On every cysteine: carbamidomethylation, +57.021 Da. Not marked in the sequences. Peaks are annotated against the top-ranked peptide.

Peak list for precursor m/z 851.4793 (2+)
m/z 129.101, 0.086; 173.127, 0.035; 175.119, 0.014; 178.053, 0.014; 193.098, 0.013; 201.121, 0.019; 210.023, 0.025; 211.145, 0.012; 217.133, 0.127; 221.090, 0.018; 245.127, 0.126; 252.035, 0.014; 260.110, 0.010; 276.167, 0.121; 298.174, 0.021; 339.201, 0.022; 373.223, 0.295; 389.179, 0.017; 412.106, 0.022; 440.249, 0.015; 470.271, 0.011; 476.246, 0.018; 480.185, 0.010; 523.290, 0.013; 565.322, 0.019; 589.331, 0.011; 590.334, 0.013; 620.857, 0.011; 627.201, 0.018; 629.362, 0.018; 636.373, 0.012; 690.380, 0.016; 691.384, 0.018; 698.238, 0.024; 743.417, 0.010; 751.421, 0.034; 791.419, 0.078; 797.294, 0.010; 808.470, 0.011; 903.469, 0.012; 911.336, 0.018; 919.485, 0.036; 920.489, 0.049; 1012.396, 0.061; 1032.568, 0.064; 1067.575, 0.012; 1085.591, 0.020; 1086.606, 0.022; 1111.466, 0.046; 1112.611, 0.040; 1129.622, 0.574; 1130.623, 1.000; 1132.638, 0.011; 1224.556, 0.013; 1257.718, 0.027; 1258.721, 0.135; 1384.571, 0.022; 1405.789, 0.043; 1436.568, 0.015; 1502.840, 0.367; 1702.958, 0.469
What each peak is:
m/z 1129.62: y10
m/z 373.22: internal PFK
m/z 276.17: y2
m/z 791.42: y7
m/z 1032.57: y9
m/z 919.49: y8
m/z 173.13: a2
m/z 751.42: y13 2+
m/z 1257.72: y11
m/z 339.20: internal PIQ
m/z 298.17: b3
m/z 201.12: b2
m/z 476.25: y4
m/z 629.36: y11 2+
m/z 690.38: y6
m/z 440.25: internal PIQT
m/z 175.12: y1
m/z 589.33: y5
Interpretation: SIPFKPIQTTIAETR
Confidence in the match: almost certain
Lower-ranked matches: none found
Modifications: none; Theoretical neutral mass: 1700.9461 Da; Matched intensity: 32%; Protein: Leucine zipper protein 2 (LUZP2, A0A8D0WZU1); Taxon: Sus scrofa

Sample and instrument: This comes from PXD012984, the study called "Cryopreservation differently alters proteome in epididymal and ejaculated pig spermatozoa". The specimen is from Sus scrofa domesticus. Sample conditions: material: spermatozoa. Digestion: trypsin. Run on TripleTOF 5600.